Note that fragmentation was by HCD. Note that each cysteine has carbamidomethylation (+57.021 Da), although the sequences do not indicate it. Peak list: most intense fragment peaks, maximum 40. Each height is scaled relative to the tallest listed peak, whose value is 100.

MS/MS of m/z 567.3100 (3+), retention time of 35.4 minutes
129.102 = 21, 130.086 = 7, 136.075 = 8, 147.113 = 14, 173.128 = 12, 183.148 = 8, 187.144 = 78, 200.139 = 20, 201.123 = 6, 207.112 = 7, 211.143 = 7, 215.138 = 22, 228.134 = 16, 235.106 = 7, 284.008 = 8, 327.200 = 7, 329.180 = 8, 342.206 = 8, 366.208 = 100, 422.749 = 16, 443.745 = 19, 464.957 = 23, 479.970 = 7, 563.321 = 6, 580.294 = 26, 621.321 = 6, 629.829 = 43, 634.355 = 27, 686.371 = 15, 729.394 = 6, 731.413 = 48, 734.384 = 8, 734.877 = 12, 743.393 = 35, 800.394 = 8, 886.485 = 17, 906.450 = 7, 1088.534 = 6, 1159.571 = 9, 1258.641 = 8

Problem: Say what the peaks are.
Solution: y1 = 147.113, y7 = 886.485, y7(2+) = 443.745, y9 = 1088.534, y10 = 1159.571, y10(2+) = 580.294, y11 = 1258.641, y11(2+) = 629.829, y12(2+) = 686.371, y13(2+) = 743.393, b2 = 215.138, b3 = 329.180, y1-18 = 129.102, y1-17 = 130.086, y6-18 = 731.413, y6-18(2+) = 366.208, y11-17(2+) = 621.321, y13-18(2+) = 734.384, y13-17(2+) = 734.877, a2 = 187.144, int. LN-28 = 200.139, int. LN = 228.134, int. NIV = 327.200

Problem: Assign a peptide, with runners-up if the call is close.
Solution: TLNIVASDHRPFTTK
Assignment confidence: 0.99

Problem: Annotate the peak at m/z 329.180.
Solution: The peak at m/z 329.180 is the ion b3, which here means the first 3 residues (TLN), charge 1+.

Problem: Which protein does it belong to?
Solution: Dihydropyrimidinase-related protein 5 (DPYSL5, Q9BPU6), residues 318 to 332.

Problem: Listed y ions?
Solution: y1, y7, y9, y10, y11, y12 and y13.

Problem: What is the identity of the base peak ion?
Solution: Peak m/z 366.208 -> y6-18(2+): the last 6 residues (RPFTTK), charge 2+ after loss of water.